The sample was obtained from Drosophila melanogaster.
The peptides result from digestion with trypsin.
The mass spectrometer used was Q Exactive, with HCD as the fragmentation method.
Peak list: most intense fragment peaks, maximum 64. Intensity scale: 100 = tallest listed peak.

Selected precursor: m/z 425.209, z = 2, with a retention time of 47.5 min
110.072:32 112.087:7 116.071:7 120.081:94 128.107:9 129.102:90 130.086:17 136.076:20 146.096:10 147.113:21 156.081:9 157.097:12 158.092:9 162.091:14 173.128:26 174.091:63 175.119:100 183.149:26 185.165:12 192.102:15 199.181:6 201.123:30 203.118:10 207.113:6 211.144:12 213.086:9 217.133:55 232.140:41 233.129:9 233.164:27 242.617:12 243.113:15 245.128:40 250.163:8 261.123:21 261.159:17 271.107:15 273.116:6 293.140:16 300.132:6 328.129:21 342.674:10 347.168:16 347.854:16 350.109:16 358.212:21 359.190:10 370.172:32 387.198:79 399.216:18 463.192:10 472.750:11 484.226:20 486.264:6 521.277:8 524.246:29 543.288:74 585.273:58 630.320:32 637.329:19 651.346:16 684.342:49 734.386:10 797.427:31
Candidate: [Gln->pyro-Glu]-QTALYDR
Confidence in the match: 0.75
Not ruled out: something else [0.25]
Identified fragments: 175.12 y1, 637.33 y5, 213.09 b2, 158.09 y1-NH3, 273.12 y2-NH3, 112.09 R-NH3 immonium, 136.08 Y immonium